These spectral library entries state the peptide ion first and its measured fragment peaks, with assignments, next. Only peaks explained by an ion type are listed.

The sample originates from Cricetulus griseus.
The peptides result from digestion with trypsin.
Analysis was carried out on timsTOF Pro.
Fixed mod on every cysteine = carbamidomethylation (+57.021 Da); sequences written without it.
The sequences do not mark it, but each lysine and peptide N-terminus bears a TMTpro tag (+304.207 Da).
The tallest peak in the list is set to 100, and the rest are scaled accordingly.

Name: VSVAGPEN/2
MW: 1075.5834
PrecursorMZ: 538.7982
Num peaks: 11
305.217 5 cleaved tag
376.293 8 a1
404.287 40 b1
463.323 3 a2
473.307 13 b2-H2O
491.314 81 b2
562.388 34 a3
572.373 11 b3-H2O
590.383 90 b3
661.423 39 b4
718.442 100 b5
Match confidence: fairly confident